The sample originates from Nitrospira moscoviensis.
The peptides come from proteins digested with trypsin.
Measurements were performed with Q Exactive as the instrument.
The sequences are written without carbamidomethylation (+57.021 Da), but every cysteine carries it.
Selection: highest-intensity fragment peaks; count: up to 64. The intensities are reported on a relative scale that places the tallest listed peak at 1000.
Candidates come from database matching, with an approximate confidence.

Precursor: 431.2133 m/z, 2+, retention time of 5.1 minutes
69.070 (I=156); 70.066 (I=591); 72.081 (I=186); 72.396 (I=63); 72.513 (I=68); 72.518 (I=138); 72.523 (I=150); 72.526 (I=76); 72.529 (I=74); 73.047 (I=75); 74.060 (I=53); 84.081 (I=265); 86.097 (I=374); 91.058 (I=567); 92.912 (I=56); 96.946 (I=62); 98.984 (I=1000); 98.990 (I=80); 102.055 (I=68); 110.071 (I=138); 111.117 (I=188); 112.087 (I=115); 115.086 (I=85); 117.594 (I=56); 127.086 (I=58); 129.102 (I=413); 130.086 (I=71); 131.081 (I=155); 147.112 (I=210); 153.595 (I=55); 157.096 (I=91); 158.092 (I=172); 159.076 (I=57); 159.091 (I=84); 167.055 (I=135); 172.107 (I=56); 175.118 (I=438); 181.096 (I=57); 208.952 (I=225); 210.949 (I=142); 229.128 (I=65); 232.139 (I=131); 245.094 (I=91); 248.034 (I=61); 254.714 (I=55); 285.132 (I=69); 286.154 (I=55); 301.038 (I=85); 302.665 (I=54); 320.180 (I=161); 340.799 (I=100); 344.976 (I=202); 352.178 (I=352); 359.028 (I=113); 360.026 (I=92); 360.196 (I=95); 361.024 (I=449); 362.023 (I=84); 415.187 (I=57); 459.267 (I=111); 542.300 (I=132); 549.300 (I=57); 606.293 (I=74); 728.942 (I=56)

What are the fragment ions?
70.066 immonium P | 72.081 immonium V | 112.087 immonium R-NH3 | 131.081 a(2) | 158.092 y(1)-NH3 | 159.076 b(2) | 175.118 y(1) | 320.180 y(6)-CH4SO²⁺ | 352.178 y(6)²⁺ | 360.196 y(3) | 459.267 y(4) | 542.300 y(5)-CH4SO | 606.293 y(5)

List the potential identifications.
SAPM(ox)VANR
Conf.: 98%
Not ruled out: -

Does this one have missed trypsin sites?
None.

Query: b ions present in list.
b2.

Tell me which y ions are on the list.
y1, y3, y4, y5 and y6.

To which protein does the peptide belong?
UPF0114 protein NITMOv2_0509 (NITMOv2_0509, A0A0K2G7P5), residues 16 to 23.